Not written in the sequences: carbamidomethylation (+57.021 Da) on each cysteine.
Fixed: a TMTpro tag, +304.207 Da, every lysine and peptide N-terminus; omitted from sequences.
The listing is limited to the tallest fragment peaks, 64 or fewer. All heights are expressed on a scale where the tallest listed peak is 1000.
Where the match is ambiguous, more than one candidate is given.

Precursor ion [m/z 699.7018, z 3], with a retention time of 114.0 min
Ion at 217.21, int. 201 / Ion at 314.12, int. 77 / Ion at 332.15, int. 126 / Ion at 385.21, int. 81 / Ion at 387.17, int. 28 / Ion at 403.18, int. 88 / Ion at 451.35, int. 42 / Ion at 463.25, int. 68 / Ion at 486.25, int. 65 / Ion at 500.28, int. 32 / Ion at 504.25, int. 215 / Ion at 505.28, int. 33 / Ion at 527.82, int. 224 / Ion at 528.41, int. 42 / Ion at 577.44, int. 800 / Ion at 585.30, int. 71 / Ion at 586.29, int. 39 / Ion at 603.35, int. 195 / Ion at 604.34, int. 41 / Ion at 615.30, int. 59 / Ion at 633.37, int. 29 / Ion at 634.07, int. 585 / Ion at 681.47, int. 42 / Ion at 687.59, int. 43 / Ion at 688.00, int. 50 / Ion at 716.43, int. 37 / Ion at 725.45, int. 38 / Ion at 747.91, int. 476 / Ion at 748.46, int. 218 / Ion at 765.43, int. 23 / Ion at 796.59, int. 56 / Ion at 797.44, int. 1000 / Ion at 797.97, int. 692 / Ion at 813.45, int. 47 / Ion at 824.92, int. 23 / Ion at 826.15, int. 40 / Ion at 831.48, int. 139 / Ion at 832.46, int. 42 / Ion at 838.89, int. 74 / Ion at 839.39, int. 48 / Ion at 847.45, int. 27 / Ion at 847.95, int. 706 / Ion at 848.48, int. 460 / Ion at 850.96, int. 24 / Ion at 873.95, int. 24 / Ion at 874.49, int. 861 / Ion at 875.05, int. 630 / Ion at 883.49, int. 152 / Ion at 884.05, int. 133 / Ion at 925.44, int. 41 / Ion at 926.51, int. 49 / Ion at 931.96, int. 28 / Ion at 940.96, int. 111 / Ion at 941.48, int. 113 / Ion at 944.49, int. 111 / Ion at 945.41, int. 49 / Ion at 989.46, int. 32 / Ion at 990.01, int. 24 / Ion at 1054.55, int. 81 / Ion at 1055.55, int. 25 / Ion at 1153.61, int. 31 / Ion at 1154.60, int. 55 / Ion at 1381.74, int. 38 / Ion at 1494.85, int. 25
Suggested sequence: YGSLAEEVLDLVTADPT
Probability: 0.90
Mods: only the fixed ones | Elemental formula: C87[13C]7H150N18[15N]2O33 | Calculated mass: 2096.0850 Da | Precursor mass error: -0.7 ppm | Matched intensity: 70% | Protein match: glycerol-3-phosphate dehydrogenase (KY5_4861, A0A291QDU9) | Residues: 445-461 | Taxon: Streptomyces formicae | Precursor neutral mass: 2096.084 Da | Stretches of unproven order: Y1-L4
Fragment ions: 217.21 is y2+; 314.12 is y3-H2O+; 332.15 is y3+; 385.21 is y4-H2O+; 403.18 is y4+; 486.25 is y5-H2O+; 504.25 is y5+; 505.28 is y5+ isotope; 527.82 is b7++; 577.44 is b8++; 585.30 is y6-H2O+; 603.35 is y6+; 604.34 is y6+ isotope; 634.07 is b9++; 716.43 is y7+; 725.45 is b4+; 747.91 is b11++; 796.59 is b5+; 797.44 is b12++; 813.45 is y8-H2O+; 831.48 is y8+; 832.46 is y8+ isotope; 847.95 is b13++; 874.49 is b14-H2O++; 883.49 is b14++; 925.44 is b6+; 926.51 is y9-H2O+; 931.96 is b15-H2O++; 941.48 is b15++; 944.49 is y9+; 945.41 is y9+ isotope; 989.46 is b16++; 1054.55 is b7+; 1055.55 is b7+ isotope; 1153.61 is b8+; 1154.60 is y11-H2O+; 1381.74 is b10+; 1494.85 is b11+

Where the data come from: The sample was sourced from Streptomyces formicae. Sample details: material: whole-cell biomass; medium: SFM agar; time: 5 days growth. Proteins were proteolysed with trypsin. For these measurements the instrument was Orbitrap Eclipse and fragmentation was done by CID. Fragment m/z values are accurate only to about 0.5.